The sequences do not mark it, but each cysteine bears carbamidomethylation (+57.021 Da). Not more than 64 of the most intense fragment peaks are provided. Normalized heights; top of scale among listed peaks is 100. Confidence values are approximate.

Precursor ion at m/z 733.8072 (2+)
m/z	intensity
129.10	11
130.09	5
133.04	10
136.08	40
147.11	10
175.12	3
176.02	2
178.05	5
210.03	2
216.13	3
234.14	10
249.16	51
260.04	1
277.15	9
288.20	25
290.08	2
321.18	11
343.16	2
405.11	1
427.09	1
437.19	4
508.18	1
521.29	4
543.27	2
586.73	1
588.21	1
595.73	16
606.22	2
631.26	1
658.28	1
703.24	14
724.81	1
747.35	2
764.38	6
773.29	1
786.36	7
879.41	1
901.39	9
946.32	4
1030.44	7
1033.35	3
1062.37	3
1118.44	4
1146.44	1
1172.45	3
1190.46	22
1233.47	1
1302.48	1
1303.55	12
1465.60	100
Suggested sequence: LYDFFPSCDM[+15.9949]R (probable)
PTMs: oxidation on M10
Chemical formula: C65H91N15O20S2
Calculated monoisotopic mass: 1465.6006 Da
Error: -0.5 ppm
Intensity explained: 38%
Bonds covered: 3 of 10
Residues the ladder does not order: L1-Y2, D3-C8, D9-M10
Peak annotations: [(175.12, "y1"), (437.19, "y3"), (1190.46, "y9"), (595.73, "y9²⁺"), (277.15, "b2"), (1030.44, "b8"), (1172.45, "y9-H2O"), (586.73, "y9-H2O²⁺"), (249.16, "a2"), (724.81, "p-H2O²⁺"), (133.04, "imm. C(cam)"), (136.08, "imm. Y")]

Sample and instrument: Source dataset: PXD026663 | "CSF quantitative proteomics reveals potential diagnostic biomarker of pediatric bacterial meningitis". The origin of the sample is Homo sapiens. Conditions of this sample: material: cerebrospinal fluid. The digestion used trypsin. Instrument: Q Exactive. Where isotope peaks gave a fragment's charge, it was converted to its singly charged m/z.